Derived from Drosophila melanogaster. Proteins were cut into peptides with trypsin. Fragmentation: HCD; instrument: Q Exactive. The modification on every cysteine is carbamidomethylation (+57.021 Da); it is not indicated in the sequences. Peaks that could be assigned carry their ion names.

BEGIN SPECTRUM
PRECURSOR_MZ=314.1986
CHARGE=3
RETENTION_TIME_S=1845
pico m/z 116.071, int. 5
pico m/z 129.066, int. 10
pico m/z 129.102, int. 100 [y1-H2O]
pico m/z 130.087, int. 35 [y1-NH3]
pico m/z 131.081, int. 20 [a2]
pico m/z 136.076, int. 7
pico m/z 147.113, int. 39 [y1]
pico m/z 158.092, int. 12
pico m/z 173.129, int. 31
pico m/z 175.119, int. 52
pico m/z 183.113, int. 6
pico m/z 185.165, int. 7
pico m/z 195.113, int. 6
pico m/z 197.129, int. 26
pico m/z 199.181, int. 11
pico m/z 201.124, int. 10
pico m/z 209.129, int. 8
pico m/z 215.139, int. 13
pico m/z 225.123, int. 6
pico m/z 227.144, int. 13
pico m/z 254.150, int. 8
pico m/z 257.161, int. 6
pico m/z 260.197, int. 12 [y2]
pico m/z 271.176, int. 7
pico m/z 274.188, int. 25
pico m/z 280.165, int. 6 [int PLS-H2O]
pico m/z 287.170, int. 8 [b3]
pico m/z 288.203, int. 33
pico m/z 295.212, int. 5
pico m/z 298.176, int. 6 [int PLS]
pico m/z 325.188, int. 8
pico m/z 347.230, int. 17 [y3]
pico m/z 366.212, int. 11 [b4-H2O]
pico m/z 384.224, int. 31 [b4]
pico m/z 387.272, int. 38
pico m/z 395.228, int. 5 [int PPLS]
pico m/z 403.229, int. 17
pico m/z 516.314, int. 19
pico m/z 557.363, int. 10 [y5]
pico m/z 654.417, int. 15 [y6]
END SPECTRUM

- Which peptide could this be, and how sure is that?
  SAKPPLSLK - almost certain, 99%

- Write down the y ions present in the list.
  y1, y2, y3, y5 and y6.